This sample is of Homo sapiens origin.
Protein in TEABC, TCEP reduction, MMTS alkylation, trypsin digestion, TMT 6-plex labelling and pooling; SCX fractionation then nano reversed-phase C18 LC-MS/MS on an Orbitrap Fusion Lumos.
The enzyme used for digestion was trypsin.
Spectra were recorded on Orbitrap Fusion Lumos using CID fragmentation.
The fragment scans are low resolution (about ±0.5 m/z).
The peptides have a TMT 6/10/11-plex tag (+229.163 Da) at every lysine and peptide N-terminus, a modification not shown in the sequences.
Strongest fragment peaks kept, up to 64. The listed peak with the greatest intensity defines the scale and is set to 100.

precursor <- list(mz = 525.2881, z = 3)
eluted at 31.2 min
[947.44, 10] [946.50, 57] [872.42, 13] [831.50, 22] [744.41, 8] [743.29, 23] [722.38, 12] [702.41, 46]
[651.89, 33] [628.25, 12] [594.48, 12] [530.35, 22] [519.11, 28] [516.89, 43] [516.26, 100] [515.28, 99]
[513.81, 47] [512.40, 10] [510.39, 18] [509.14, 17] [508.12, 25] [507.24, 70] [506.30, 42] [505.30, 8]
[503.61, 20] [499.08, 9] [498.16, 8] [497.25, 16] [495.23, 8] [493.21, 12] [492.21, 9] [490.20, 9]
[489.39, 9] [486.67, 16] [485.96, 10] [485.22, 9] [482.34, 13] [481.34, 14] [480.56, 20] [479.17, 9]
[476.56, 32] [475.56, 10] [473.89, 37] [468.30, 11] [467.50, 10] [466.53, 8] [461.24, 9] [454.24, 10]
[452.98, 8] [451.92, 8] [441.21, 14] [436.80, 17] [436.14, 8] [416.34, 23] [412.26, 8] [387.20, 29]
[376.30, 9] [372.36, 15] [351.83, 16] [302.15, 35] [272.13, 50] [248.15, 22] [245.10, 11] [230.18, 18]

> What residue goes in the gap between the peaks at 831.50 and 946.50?
Measured gap 115.00 versus residue mass 115.03: a match to aspartate (D).

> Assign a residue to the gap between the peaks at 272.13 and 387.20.
The peaks are 115.07 apart, matching aspartate (D) with residue mass 115.03.

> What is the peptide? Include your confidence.
YIPVEDLQDPR - very high, 99%

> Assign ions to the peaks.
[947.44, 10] [b6 isotope] [946.50, 57] [b6] [872.42, 13] [y7] [831.50, 22] [b5] [744.41, 8] [y6 isotope] [743.29, 23] [y6] [722.38, 12] [unassigned] [702.41, 46] [b4]
[651.89, 33] [b9 2+] [628.25, 12] [y5] [594.48, 12] [b8 2+] [530.35, 22] [b7 2+] [519.11, 28] [unassigned] [516.89, 43] [unassigned] [516.26, 100] [unassigned] [515.28, 99] [y4]
[513.81, 47] [unassigned] [512.40, 10] [unassigned] [510.39, 18] [unassigned] [509.14, 17] [unassigned] [508.12, 25] [unassigned] [507.24, 70] [unassigned] [506.30, 42] [b2] [505.30, 8] [unassigned]
[503.61, 20] [unassigned] [499.08, 9] [unassigned] [498.16, 8] [unassigned] [497.25, 16] [y4-H2O] [495.23, 8] [unassigned] [493.21, 12] [unassigned] [492.21, 9] [unassigned] [490.20, 9] [unassigned]
[489.39, 9] [unassigned] [486.67, 16] [unassigned] [485.96, 10] [unassigned] [485.22, 9] [unassigned] [482.34, 13] [unassigned] [481.34, 14] [unassigned] [480.56, 20] [unassigned] [479.17, 9] [unassigned]
[476.56, 32] [unassigned] [475.56, 10] [unassigned] [473.89, 37] [b6 2+] [468.30, 11] [unassigned] [467.50, 10] [unassigned] [466.53, 8] [unassigned] [461.24, 9] [unassigned] [454.24, 10] [unassigned]
[452.98, 8] [unassigned] [451.92, 8] [unassigned] [441.21, 14] [unassigned] [436.80, 17] [y7 2+] [436.14, 8] [unassigned] [416.34, 23] [b5 2+] [412.26, 8] [unassigned] [387.20, 29] [y3]
[376.30, 9] [unassigned] [372.36, 15] [y6 2+] [351.83, 16] [unassigned] [302.15, 35] [unassigned] [272.13, 50] [y2] [248.15, 22] [unassigned] [245.10, 11] [unassigned] [230.18, 18] [unassigned]